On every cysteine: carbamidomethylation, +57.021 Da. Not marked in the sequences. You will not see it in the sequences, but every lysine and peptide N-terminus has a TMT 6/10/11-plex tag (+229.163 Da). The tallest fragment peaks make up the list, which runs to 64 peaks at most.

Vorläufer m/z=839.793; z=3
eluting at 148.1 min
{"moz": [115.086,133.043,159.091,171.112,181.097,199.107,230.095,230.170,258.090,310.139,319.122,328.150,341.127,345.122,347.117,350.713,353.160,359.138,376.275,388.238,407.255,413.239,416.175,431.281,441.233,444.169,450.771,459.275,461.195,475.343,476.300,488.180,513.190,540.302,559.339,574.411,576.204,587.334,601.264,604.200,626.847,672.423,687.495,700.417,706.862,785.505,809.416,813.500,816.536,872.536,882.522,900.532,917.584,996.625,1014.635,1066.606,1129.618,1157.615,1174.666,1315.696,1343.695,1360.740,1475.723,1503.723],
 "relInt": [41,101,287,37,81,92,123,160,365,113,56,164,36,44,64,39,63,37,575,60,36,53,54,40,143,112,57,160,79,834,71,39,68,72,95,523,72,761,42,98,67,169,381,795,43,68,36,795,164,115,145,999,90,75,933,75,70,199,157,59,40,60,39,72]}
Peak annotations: {"376.275": "y1", "475.343": "y2", "574.411": "y3", "687.495": "y4", "816.536": "y5", "917.584": "y6", "1014.635": "y7", "1174.666": "y8", "1360.740": "y9", "809.416": "y11 2+", "388.238": "b2", "459.275": "b3", "587.334": "b4", "700.417": "b5", "813.500": "b6", "900.532": "b7", "1157.615": "b9", "1343.695": "b10", "1503.723": "b11", "996.625": "y7-H2O", "882.522": "b7-H2O", "431.281": "a3", "559.339": "a4", "672.423": "a5", "785.505": "a6", "872.536": "a7", "1129.618": "a9", "1315.696": "a10", "1475.723": "a11", "171.112": "int. PT-CO", "181.097": "int. PT-H2O", "199.107": "int. PT", "230.095": "int. PC-CO", "258.090": "int. PC", "310.139": "int. PTE-H2O", "319.122": "int. CW-CO", "328.150": "int. PTE", "341.127": "int. CPT-H2O", "345.122": "int. SPC", "347.117": "int. CW", "359.138": "int. CPT", "441.233": "int. PTEL", "444.169": "int. PCW", "488.180": "int. CPTE", "540.302": "int. PTELV", "604.200": "int. PCWC", "133.043": "imm(C(cam))", "159.091": "imm(W)", "230.170": "tag ion"}
Interpretation: GTAQILSPCWCPTELVVK (99%)
Modifications: only the fixed ones; Chemical formula: C107[13C]8H187N25[15N]2O31S2; Calculated mass: 2516.3537 Da; Share of listed intensity explained: 93%; Cleavages seen: 15 of 17; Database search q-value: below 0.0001; From protein: Trans-1,2-dihydrobenzene-1,2-diol dehydrogenase (BAX, A0ABI7Y9R1); Residues: 245-262; Species: Felis catus; Observed mass: 2516.357 Da; Order not fixed by the main ion series: G1-T2, P8-C9

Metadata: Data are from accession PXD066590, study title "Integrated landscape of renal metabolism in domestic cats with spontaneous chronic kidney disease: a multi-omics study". The sample originates from Felis catus. Sample details: material: kidney cortex. Digestion: trypsin. The peptides were measured on Orbitrap Fusion Lumos.